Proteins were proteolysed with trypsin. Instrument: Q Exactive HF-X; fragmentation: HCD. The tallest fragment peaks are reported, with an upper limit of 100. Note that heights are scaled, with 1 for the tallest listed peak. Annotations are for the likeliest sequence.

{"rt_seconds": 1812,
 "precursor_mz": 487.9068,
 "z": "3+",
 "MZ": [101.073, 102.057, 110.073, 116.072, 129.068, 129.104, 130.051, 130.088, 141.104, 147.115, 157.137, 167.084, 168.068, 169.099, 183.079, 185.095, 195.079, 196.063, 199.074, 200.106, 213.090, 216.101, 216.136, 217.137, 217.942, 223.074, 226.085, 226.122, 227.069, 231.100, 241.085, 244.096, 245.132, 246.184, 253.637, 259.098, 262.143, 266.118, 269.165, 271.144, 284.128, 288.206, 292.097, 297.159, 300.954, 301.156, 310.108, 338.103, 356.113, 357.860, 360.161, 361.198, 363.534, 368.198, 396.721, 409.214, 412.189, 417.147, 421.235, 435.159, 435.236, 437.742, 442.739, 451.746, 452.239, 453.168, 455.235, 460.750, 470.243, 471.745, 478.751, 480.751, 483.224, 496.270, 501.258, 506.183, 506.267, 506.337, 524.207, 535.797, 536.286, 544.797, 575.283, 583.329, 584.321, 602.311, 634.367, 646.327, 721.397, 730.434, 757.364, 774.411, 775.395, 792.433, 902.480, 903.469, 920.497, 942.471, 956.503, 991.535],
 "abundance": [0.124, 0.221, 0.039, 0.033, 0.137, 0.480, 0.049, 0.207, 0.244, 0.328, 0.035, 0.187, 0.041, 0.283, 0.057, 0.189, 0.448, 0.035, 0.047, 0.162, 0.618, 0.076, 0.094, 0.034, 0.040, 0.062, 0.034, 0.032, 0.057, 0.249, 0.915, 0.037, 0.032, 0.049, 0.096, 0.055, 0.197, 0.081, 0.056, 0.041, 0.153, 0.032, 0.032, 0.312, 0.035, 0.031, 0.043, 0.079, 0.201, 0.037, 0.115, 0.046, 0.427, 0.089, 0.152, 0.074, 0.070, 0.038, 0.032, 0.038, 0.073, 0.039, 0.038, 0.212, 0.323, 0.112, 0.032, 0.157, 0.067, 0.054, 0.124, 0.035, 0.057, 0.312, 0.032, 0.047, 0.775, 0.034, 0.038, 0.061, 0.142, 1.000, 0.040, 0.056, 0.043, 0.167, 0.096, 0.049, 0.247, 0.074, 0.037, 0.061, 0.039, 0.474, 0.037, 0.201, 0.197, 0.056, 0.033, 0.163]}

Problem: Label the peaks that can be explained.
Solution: 147.115: y1 +K, 262.143: y2 +D, 409.214: y3 +F, 506.267: y4 +P, 253.637: y4(2+), 634.367: y5 +K, 721.397: y6 +S, 361.198: y6(2+), 792.433: y7 +A, 396.721: y7(2+), 920.497: y8 +Q, 460.750: y8(2+), 991.535: y9 +A, 496.270: y9(2+), 544.797: y10(2+) +P, 363.534: y10(3+), 602.311: y11(2+) +D, 259.098: b2 +EE, 129.104: y1-H2O, 130.088: y1-NH3, 902.480: y8-H2O, 903.469: y8-NH3, 451.746: y8-H2O(2+), 452.239: y8-NH3(2+), 535.797: y10-H2O(2+), 536.286: y10-NH3(2+), 241.085: b2-H2O, 356.113: b3-H2O, 453.168: b4-H2O, 524.207: b5-H2O, 102.057: a1, 231.100: a2, 141.104: PA-CO internal, 169.099: PA internal, 185.095: DP-CO internal, 200.106: AQ internal, 213.090: DP internal, 216.136: SK internal, 217.137: PF-CO internal, 245.132: PF internal, 271.144: AQA internal, 284.128: DPA internal, 297.159: PAQ internal, 360.161: PFD internal, 368.198: PAQA internal, 412.189: DPAQ internal, 583.329: PAQASK internal, 101.073: Imm-Q

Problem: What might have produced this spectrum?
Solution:
1) EEDPAQASKPFDK | near certain